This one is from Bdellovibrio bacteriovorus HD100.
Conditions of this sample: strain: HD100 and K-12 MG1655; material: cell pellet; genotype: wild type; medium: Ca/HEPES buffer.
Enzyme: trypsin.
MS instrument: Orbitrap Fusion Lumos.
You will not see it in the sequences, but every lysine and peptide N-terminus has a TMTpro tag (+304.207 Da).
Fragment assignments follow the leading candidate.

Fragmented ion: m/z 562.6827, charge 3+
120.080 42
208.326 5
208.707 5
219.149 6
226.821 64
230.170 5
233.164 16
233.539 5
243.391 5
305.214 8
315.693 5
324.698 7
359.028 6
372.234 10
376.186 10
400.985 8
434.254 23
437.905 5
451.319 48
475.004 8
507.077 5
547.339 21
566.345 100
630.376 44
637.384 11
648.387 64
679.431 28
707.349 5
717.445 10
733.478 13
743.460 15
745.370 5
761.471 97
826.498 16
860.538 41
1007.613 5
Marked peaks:
- imm(F), 120.08
- intact tag, 305.21
- internal-FLD, 376.19
- b1, 434.25
- y1, 451.32
- b2, 547.34
- y2, 566.35
- b3-H2O, 630.38
- b3, 648.39
- y3, 679.43
- a4, 733.48
- b4-H2O, 743.46
- b4, 761.47
- y4, 826.50
- b5, 860.54
- b6, 1007.61
Best match: ELTLVFLDK [99%]
Molecular formula: C67[13C]14H134N12[15N]4O21
Calculated monoisotopic mass: 1685.0261 Da
Mass error: +0.1 ppm
Residues the ladder does not order: none